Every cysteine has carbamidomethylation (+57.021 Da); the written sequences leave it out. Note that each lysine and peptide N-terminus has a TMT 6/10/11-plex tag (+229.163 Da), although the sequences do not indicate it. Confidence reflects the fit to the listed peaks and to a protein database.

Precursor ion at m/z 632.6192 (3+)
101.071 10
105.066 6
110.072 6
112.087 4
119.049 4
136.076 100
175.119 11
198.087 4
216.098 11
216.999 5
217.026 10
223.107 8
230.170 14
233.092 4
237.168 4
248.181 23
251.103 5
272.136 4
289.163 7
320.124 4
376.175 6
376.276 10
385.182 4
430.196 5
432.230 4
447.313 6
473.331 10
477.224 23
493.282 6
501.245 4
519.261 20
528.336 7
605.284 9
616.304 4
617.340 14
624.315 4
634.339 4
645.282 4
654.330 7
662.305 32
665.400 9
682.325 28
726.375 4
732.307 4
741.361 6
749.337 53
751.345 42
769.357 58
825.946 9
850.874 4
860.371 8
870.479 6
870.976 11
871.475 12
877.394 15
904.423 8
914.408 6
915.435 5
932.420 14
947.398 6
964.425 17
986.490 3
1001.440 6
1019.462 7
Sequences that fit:
#1 DSSYSYSQSGQGMNR 0.99
Theoretical neutral mass: 1894.8318 Da
Intensity explained: 74%
Backbone bonds with an ion: 12 of 14
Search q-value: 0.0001
Protein match: BAG cochaperone 4 (Bag4, A0ABZ3NN99)
Location: 350-364
Organism: Rattus norvegicus
Neutral mass: 1894.836 Da
Residues the ladder does not order: D1-S2, G12-M13
Fragment assignments:
| m/z | ion |
|---|---|
| 101.071 | Imm-Q |
| 112.087 | Imm-R-NH3 |
| 136.076 | Imm-Y |
| 175.119 | y1 |
| 198.087 | internal SQ-H2O |
| 216.098 | internal SQ |
| 223.107 | internal SY-CO |
| 230.170 | tag ion |
| 233.092 | internal SY-H2O |
| 251.103 | internal SY |
| 272.136 | y2-NH3 |
| 289.163 | y2 |
| 430.196 | y8-H2O²⁺ |
| 432.230 | b2 |
| 477.224 | y4 |
| 519.261 | b3 |
| 605.284 | y5 |
| 645.282 | y6-NH3 |
| 654.330 | a4 |
| 662.305 | y6 |
| 682.325 | b4 |
| 732.307 | y7-NH3 |
| 741.361 | a5 |
| 749.337 | y7 |
| 751.345 | b5-H2O |
| 769.357 | b5 |
| 860.371 | y8-NH3 |
| 877.394 | y8 |
| 904.423 | a6 |
| 914.408 | b6-H2O |
| 932.420 | b6 |
| 947.398 | y9-NH3 |
| 964.425 | y9 |
| 1001.440 | b7-H2O |
| 1019.462 | b7 |

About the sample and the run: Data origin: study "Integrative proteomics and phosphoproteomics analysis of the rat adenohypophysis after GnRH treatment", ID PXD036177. Species of origin: Rattus norvegicus. Experimental condition: material: adenohypophysis; multiplexed conditions: negative control and GnRH (gonadorelin) treated. The peptides come from proteins digested with trypsin. Instrument: Q Exactive HF, HCD.